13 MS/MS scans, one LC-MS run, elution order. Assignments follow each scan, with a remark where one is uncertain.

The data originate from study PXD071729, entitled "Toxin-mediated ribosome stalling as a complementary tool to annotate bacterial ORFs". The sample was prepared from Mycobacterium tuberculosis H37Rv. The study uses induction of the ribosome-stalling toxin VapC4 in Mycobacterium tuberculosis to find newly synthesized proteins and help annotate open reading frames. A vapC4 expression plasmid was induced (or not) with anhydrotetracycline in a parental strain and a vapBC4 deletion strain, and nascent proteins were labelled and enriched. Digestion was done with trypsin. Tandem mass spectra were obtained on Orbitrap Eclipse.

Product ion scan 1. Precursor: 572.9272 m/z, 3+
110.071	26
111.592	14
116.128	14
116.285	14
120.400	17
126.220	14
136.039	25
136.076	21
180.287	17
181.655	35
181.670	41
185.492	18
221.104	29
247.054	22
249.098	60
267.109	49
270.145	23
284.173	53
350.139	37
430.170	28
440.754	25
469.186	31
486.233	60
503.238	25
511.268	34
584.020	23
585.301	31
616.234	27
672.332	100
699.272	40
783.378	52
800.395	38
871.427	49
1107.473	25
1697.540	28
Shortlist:
- EHYGETQAQSVSDHK as its M+1 isotope | 99%
PTMs: none; Intensity explained: 61%; Backbone bonds with an ion: 9 of 14; Observed mass: 1715.760 Da (M+1 peak)
Peak identities: imm H 110.071, imm Y 136.076, b_2-18 249.098, b_2 267.109, y_2 284.173, b_6-18^2 350.139, b_3 430.170, b_4-18 469.186, y_4 486.233, y_5 585.301, b_5 616.234, y_6 672.332, b_6-18 699.272, y_7-17 783.378, y_7 800.395, y_8 871.427

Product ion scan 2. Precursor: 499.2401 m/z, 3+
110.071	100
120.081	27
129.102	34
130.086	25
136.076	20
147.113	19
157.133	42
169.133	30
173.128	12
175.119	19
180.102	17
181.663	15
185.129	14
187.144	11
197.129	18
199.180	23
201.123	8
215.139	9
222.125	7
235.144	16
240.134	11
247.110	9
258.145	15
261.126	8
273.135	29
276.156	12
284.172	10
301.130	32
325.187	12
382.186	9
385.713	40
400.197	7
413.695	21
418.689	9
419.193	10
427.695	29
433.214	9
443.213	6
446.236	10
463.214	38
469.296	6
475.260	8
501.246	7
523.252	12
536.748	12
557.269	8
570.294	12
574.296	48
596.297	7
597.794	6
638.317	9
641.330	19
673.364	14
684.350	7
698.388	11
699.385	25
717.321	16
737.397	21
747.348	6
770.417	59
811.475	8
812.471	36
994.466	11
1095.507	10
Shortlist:
- HYVTESHAFFEK as its M+1 isotope | 99%
PTMs: none; Intensity explained: 46%; Backbone bonds with an ion: 10 of 11; Observed mass: 1494.698 Da (M+1 peak)
Peak identities: imm H 110.071, imm F 120.081, y_1-18 129.102, y_1-17 130.086, imm Y 136.076, y_1 147.113, VT-28 internal 173.128, VT internal 201.123, y_2-18 258.145, a_2 273.135, y_2 276.156, b_2 301.130, b_3-18 382.186, b_3 400.197, b_7-18^2 418.689, b_7-18^2 13C 419.193, b_7^2 427.695, y_7^2 433.214, b_8^2 463.214, b_4 501.246, b_9^2 536.748, y_4 570.294, y_10^2 597.794, y_5 641.330, b_6 717.321, y_8 994.466, y_9 1095.507

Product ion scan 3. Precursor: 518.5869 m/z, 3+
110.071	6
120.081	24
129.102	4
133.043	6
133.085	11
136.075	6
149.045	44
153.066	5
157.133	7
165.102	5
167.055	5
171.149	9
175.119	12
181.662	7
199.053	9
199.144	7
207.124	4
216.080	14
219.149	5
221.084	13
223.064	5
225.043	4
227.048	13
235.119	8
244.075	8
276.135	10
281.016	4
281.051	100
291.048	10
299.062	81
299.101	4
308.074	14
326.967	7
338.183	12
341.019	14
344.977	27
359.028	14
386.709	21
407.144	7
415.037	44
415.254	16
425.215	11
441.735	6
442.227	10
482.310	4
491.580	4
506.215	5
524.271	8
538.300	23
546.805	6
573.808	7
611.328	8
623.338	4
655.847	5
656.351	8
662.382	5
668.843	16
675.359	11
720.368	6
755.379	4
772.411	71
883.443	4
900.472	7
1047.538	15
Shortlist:
- C[+57.0215]M[+15.9949]VVFQPHLYSR as its M+1 isotope | 99%
PTMs: carbamidomethylation on C1 and oxidation on M2; Intensity explained: 35%; Backbone bonds with an ion: 9 of 11; Observed mass: 1552.739 Da (M+1 peak)
Peak identities: imm H 110.071, imm F 120.081, a_1 133.043, imm Y 136.075, y_1 175.119, b_2-64 244.075, b_2 308.074, y_5^2 338.183, y_6^2 386.709, b_3 407.144, y_3 425.215, y_7-18^2 441.735, y_7-17^2 442.227, b_4 506.215, y_8^2 524.271, y_4 538.300, y_9^2 573.808, y_10^2 623.338, y_5 675.359, y_6-17 755.379, y_6 772.411, y_7-17 883.443, y_7 900.472, y_8 1047.538

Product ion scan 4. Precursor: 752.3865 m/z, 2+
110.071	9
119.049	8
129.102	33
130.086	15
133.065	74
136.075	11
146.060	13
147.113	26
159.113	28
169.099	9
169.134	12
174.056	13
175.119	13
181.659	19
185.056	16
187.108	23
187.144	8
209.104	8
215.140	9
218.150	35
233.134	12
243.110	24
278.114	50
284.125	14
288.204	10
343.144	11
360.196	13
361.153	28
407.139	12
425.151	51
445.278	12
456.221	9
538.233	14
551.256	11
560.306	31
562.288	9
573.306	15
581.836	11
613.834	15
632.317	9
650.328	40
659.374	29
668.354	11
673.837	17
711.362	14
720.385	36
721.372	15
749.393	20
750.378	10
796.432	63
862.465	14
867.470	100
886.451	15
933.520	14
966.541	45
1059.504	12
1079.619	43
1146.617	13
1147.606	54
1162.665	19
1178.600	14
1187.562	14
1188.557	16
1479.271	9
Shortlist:
- SW[+3.9949]M[+15.9949]LVAHVDQVAK | 90%
PTMs: oxidation to kynurenine on W2 and oxidation on M3; Intensity explained: 55%; Backbone bonds with an ion: 11 of 12; Observed mass: 1502.758 Da
Peak identities: imm H 110.071, y_1-18 129.102, y_1-17 130.086, y_1 147.113, AH internal 209.104, y_2 218.150, b_2 278.114, M[+15.9949]LV internal 360.196, b_3-64 361.153, b_3-18 407.139, b_3 425.151, y_4 445.278, b_4 538.233, y_5 560.306, b_5-64 573.306, y_11-64^2 581.836, y_11^2 613.834, y_6 659.374, precursor-64^2 720.385, y_7 796.432, y_8 867.470, y_9 966.541, b_9 1059.504, y_10 1079.619, y_11-64 1162.665, b_10 1187.562, b_10 13C 1188.557

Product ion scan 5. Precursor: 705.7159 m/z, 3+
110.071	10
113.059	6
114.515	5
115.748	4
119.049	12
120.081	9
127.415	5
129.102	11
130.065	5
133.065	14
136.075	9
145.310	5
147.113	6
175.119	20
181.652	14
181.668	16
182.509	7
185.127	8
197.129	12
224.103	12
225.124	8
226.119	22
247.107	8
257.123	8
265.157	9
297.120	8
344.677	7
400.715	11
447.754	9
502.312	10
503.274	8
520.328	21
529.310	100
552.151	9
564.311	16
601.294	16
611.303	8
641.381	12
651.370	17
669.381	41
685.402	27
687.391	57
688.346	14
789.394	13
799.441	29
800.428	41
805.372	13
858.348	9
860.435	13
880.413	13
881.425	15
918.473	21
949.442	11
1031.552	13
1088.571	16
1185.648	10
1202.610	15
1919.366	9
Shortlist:
- LIAEHPEQIGNLN[+0.9840]GVPVSAR | 55%
- LIAEHPEQIGNLNGVPVSAR as its M+1 isotope | 35%
The 1 Da shift has two readings: isotope or deamidation.
Observed mass: 2114.126 Da
Peak identities for the first candidate: imm H 110.071, y_1 175.119, y_5^2 265.157, y_8^2 400.715, y_5 529.310, b_5 564.311, y_7 685.402, y_8 800.428, b_8 918.473, b_9 1031.552, b_10 1088.571, b_11 1202.610

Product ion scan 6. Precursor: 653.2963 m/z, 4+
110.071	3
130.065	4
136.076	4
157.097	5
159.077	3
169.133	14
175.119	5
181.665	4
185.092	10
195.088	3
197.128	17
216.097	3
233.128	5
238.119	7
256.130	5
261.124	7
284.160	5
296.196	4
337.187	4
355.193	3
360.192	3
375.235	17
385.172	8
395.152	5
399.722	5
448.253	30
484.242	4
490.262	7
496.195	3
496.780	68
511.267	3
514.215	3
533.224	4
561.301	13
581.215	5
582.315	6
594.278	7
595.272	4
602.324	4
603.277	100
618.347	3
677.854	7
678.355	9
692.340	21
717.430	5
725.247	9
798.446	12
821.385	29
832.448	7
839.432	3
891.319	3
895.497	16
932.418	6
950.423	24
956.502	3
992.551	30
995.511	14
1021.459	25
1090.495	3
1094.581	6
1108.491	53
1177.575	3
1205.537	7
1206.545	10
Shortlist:
- GHNEGDDPSMTNPYVYDVVDTKR as its M+1 isotope | 90%
PTMs: none; Intensity explained: 11%; Backbone bonds with an ion: 9 of 22; Observed mass: 2609.156 Da (M+1 peak)
Peak identities: imm H 110.071, imm Y 136.076, y_1 175.119, b_2 195.088, y_5 618.347, y_11^2 677.854, y_11^2 13C 678.355, y_6 717.430, b_7 725.247, y_7 832.448, b_9-18 891.319, y_8 995.511, y_9 1094.581

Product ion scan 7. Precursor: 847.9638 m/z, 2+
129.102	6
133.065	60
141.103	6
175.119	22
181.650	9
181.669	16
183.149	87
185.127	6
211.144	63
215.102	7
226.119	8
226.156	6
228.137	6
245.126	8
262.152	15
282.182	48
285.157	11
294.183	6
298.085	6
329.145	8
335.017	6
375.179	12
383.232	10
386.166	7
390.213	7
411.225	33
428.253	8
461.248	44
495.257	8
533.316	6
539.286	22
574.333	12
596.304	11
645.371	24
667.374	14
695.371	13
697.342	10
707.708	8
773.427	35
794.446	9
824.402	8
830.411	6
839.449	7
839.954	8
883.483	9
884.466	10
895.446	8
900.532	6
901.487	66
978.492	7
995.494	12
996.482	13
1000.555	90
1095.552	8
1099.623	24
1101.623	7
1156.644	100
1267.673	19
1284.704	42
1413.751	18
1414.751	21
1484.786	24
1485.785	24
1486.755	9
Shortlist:
- PLAEQGVVQQAIAQSR | 99%
PTMs: none; Intensity explained: 77%; Backbone bonds with an ion: 14 of 15; Observed mass: 1693.913 Da
Peak identities: y_1 175.119, a_2 183.149, LA internal 185.127, b_2 211.144, VQ internal 228.137, y_2-17 245.126, y_2 262.152, b_3 282.182, QGV internal 285.157, AEQ internal 329.145, a_4 383.232, AEQG internal 386.166, y_3 390.213, b_4 411.225, y_4 461.248, b_5 539.286, y_5 574.333, b_6 596.304, y_6 645.371, b_7 695.371, y_7 773.427, b_8 794.446, precursor-17^2 839.449, precursor-17^2 13C 839.954, y_8-18 883.483, y_8-17 884.466, y_8 901.487, y_9 1000.555, y_10 1099.623, y_11 1156.644, y_12-17 1267.673, y_12 1284.704, y_13 1413.751, y_13 13C 1414.751, y_14 1484.786, y_14 13C 1485.785

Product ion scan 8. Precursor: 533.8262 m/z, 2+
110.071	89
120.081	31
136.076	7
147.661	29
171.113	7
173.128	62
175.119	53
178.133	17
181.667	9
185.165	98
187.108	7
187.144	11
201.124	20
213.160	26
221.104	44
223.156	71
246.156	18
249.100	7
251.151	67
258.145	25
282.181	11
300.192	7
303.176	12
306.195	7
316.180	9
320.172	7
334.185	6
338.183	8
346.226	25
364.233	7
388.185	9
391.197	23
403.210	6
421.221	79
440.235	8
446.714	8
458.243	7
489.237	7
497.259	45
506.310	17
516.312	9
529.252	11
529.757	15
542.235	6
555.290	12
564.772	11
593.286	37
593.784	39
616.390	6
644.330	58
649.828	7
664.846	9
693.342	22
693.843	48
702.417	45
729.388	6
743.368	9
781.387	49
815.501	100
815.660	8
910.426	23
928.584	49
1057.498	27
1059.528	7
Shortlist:
- HLLSVLIDR as its M+1 isotope | 99%
PTMs: none; Intensity explained: 33%; Backbone bonds with an ion: 5 of 8; Observed mass: 1065.638 Da (M+1 peak)
Peak identities: imm H 110.071, y_1 175.119, a_2 223.156, b_2 251.151, LSV-18 internal 282.181, LSV internal 300.192, b_3-18 346.226, b_3 364.233, y_4 516.312, y_6 702.417, y_7 815.501, y_8 928.584

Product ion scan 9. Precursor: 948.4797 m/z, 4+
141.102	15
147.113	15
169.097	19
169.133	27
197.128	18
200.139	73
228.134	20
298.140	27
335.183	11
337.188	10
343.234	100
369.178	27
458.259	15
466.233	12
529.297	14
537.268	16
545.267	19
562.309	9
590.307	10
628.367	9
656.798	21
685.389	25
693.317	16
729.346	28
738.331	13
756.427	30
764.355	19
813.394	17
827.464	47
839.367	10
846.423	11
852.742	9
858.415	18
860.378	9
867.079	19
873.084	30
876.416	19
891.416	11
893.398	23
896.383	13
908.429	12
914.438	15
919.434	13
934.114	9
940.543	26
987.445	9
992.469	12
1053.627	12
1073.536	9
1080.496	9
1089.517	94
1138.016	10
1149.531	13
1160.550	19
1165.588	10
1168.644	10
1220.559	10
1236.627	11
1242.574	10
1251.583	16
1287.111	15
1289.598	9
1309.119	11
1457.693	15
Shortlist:
- AAVSSFGISGTNAHLILEEAPVPAPAEAPVEASESTGGR as its M+1 isotope | 60%
Observed mass: 3789.890 Da (M+1 peak)
Peak identities: EAP internal 298.140, PAPA internal 337.188, APAE internal 369.178, PAPAE internal 466.233, PAPAEA internal 537.268, y_11^2 545.267, y_7 693.317, y_15^2 729.346, y_8 764.355, y_17^2 813.394, y_9 893.398, y_10 992.469, y_11 1089.517, y_12 1160.550, y_25-18^2 1236.627, y_13 1289.598, y_15 1457.693

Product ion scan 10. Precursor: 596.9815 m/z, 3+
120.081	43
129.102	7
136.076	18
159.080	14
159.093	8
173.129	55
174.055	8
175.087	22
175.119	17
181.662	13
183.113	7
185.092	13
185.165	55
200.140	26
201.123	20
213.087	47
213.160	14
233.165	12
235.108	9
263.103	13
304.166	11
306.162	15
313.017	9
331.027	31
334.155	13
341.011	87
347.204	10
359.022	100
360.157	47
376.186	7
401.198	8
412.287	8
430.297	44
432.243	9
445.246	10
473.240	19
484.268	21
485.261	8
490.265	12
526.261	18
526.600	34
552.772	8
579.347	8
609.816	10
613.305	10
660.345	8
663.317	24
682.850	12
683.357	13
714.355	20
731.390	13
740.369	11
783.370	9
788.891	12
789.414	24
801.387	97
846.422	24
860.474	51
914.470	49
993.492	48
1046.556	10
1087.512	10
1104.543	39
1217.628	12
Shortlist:
- LVPDFLW[+3.9949]ISTEHTAR | 90%
PTMs: oxidation to kynurenine on W7; Intensity explained: 43%; Backbone bonds with an ion: 12 of 14; Observed mass: 1787.923 Da
Peak identities: imm F 120.081, imm W 159.093, y_1 175.119, a_2 185.165, b_2 213.160, y_3 347.204, PDF internal 360.157, DFL internal 376.186, y_7^2 401.198, PDFL internal 473.240, y_4 484.268, y_13^3 526.261, y_13^3 13C 526.600, y_9^2 552.772, y_5 613.305, PDFLW[+3.9949] internal 663.317, y_11^2 682.850, y_11^2 13C 683.357, y_6 714.355, y_12^2 740.369, y_7-18 783.370, y_13^2 788.891, y_7 801.387, y_8 914.470, y_9-17 1087.512, y_9 1104.543, y_10 1217.628

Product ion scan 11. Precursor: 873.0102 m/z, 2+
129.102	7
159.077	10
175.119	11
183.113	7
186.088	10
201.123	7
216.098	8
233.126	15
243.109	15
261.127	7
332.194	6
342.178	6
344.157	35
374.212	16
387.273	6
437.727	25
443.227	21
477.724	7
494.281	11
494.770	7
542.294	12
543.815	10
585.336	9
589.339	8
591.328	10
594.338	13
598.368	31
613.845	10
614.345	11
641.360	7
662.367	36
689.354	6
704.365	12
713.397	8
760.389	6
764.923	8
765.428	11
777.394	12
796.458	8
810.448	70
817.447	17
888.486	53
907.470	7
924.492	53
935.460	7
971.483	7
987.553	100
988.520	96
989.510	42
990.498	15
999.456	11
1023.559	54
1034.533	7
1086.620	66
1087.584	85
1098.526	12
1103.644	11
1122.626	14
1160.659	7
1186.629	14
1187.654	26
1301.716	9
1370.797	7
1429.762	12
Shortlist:
- M[+15.9949]LLPLGPPLPPDAVVAK as its M+1 isotope | 35%
Observed mass: 1744.006 Da (M+1 peak)
Peak identities: y_1-18 129.102, y_2-17 201.123, b_2 261.127, b_3 374.212, y_11-17^2 543.815, y_6-17 585.336, b_6 641.360, y_8 796.458, y_11-17 1086.620, y_11 1103.644, y_12 1160.659, y_14 1370.797

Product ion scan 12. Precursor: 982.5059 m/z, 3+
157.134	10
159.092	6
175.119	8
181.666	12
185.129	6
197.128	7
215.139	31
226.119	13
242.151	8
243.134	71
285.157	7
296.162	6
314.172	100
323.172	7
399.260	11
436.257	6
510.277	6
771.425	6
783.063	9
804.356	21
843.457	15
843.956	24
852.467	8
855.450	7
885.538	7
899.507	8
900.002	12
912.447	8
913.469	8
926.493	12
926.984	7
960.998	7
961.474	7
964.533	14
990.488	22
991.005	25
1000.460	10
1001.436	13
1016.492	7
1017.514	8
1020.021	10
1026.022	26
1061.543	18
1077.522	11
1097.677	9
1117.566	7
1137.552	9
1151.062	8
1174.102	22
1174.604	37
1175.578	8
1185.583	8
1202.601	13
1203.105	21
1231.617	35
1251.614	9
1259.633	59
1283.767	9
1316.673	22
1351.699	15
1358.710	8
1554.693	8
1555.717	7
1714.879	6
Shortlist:
- LEALGGGPQAAGVIRPPEAGIWHGEDFSI as its M+1 isotope | 90%
PTMs: none; Intensity explained: 56%; Backbone bonds with an ion: 11 of 28; Observed mass: 2944.496 Da (M+1 peak)
Peak identities: AL-28 internal 157.134, imm W 159.092, AL internal 185.129, a_2 215.139, PQ internal 226.119, ALG internal 242.151, b_2 243.134, LGGG internal 285.157, b_3-18 296.162, b_3 314.172, y_7 804.356, y_16^2 912.447, y_18^2 990.488, y_19-17^2 1017.514, y_19^2 1026.022, y_20^2 1061.543, y_22^2 1174.102, y_22^2 13C 1174.604, y_23^2 1202.601, y_23^2 13C 1203.105, y_25^2 1259.633, y_27^2 1351.699, y_14 1554.693

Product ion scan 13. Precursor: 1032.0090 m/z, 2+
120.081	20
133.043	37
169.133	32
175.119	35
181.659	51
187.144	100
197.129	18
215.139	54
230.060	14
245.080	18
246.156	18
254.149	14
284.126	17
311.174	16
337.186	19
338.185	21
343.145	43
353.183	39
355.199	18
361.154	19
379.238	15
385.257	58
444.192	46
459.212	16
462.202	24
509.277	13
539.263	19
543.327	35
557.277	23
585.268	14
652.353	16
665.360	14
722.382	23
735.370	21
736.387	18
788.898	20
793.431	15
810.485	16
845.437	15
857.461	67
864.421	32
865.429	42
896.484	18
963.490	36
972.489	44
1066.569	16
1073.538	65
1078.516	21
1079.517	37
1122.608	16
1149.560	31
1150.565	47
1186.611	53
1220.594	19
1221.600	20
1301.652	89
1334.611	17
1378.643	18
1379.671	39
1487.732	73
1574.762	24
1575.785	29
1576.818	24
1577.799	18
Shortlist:
- TLC[+57.0215]SIWDLTDWQGTPIR as its M+1 isotope | 99%
PTMs: carbamidomethylation on C3; Intensity explained: 47%; Backbone bonds with an ion: 11 of 16; Observed mass: 2062.003 Da (M+1 peak)
Peak identities: imm C(cam) 133.043, y_1 175.119, a_2 187.144, b_2-18 197.129, b_2 215.139, LC[+57.0215]S-18 internal 343.145, LC[+57.0215]S internal 361.154, y_3 385.257, b_4-18 444.192, b_4 462.202, y_5 543.327, b_5-18 557.277, y_12-18^2 735.370, y_7 857.461, y_8 972.489, y_9 1073.538, y_10 1186.611, y_11 1301.652, y_12 1487.732